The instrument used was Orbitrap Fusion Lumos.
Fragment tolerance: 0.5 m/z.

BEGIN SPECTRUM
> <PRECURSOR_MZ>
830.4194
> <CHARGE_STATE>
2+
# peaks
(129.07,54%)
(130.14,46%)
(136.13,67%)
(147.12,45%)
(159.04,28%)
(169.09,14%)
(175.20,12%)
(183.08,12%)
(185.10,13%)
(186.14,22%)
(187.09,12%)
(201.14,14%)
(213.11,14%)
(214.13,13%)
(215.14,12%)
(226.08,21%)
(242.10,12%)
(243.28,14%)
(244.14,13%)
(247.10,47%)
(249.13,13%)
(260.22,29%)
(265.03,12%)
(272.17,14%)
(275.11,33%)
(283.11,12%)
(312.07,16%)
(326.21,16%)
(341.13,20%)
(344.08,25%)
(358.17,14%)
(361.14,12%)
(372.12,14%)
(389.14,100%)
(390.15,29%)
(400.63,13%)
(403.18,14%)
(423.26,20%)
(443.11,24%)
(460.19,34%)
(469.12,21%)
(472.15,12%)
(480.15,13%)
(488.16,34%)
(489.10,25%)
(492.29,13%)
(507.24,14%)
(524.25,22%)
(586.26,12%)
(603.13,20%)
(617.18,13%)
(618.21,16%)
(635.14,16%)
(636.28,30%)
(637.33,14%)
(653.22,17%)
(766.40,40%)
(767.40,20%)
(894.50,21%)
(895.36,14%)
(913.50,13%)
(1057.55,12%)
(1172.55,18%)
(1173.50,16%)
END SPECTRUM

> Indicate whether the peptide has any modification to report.
Yes. Modification(s): ammonia loss on the N-terminus.

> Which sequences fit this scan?
(-nh3)-QYNVDYKLETYLK
Probability correct: 0.99

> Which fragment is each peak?
129.07 y1-H2O | 136.13 immonium Y | 147.12 y1 | 242.10 y2-H2O | 247.10 a2 | 260.22 y2 | 275.11 b2 | 361.14 a3 | 372.12 b3-NH3 | 389.14 b3 | 390.15 b3 M+1 | 423.26 y3 | 460.19 a4 | 488.16 b4 | 507.24 y4-NH3 | 524.25 y4 | 586.26 b5-NH3 | 603.13 b5 | 636.28 y10^2 or y5-NH3 | 653.22 y5 | 766.40 y6 | 767.40 y6 M+1 | 894.50 y7 | 895.36 y7 M+1 | 1057.55 y8 | 1172.55 y9 | 1173.50 y9 M+1

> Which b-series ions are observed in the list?
b2, b3, b4 and b5.